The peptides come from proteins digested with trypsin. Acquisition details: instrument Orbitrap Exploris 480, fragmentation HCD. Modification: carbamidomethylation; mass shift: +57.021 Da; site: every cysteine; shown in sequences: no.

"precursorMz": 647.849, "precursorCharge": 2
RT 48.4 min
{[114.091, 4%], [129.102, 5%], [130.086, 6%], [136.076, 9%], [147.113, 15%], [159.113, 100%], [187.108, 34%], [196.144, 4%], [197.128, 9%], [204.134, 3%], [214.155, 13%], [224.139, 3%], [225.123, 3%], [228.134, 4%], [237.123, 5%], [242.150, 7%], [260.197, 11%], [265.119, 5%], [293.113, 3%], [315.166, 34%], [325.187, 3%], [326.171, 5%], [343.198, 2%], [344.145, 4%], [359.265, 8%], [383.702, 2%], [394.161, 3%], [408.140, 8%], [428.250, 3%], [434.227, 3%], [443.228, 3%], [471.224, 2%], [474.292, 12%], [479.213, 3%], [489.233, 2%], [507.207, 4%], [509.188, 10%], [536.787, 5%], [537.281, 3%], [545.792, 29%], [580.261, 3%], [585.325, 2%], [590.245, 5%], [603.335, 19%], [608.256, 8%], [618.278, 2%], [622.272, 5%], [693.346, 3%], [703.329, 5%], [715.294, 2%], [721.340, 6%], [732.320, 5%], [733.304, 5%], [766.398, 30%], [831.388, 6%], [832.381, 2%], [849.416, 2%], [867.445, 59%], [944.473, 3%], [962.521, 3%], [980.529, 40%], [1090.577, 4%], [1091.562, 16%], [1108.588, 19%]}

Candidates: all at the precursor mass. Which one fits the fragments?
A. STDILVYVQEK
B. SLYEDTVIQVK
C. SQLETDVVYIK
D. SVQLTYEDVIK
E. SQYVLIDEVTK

SVQLTYEDVIK, listed as D. Number of matched b and y ions: 1 for A, 2 for B, 2 for C, 14 for D and 1 for E.

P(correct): 99%
Fragment matches: y1-H2O 129.102, y1-NH3 130.086, Y immonium 136.076, y1 147.113, a2 159.113, b2 187.108, QL-CO internal 214.155, VQ internal 228.134, TY-CO internal 237.123, QL internal 242.150, y2 260.197, TY internal 265.119, YE internal 293.113, b3 315.166, QLT-H2O internal 325.187, QLT internal 343.198, EDV internal 344.145, y3 359.265, y6++ 383.702, TYE internal 394.161, YED internal 408.140, b4 428.250, y7++ 434.227, y4 474.292, YEDV internal 507.207, TYED internal 509.188, y9-H2O++ 545.792, y5-H2O 585.325, y5 603.335, y6 766.398, y7 867.445, y8-H2O 962.521, y8 980.529, y9-H2O 1090.577, y9-NH3 1091.562, y9 1108.588